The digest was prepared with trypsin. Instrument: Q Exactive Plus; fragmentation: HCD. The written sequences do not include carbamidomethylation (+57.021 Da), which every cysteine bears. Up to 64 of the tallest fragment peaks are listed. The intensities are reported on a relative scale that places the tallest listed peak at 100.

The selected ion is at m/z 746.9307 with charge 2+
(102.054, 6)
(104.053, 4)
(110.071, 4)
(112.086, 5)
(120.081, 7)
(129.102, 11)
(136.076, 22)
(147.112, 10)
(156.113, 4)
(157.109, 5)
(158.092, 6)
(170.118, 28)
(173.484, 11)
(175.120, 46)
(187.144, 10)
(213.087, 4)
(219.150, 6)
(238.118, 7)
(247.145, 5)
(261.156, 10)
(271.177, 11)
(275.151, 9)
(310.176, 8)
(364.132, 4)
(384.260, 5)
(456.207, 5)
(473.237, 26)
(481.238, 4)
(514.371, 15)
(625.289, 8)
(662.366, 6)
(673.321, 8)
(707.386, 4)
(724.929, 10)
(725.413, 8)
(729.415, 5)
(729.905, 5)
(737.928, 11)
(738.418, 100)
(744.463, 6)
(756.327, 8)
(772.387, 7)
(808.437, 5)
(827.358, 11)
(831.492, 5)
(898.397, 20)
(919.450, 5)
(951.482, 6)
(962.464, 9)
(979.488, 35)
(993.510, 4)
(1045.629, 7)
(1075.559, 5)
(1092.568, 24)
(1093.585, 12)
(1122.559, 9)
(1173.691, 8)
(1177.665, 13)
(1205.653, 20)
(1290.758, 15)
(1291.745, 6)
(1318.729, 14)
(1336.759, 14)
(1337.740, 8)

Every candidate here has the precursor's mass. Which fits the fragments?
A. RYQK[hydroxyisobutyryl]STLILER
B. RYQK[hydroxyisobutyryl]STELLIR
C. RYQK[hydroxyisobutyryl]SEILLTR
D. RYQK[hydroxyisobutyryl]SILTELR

B
Totals of matched b and y ions: 8 for A, 12 for B, 8 for C and 9 for D.

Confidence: probable
Ions assigned:
ion	m/z
parent-NH3 2+	738.418
y1	175.120
b7	979.488
b8	1092.568
Imm-Y	136.076
b9	1205.653
y4	514.371
y10	1336.759
b10	1318.729
a9	1177.665
y2-NH3	271.177
parent-H2O 2+	737.928
b7-NH3	962.464
y9	1173.691
y8	1045.629
y1-NH3	158.092
Imm-E	102.054
y6	744.463
b4	662.366
y1-H2O	157.109
y7	831.492
b8-NH3	1075.559
Imm-R-NH3	112.086
y3-NH3	384.260
b7-H2O 2+	481.238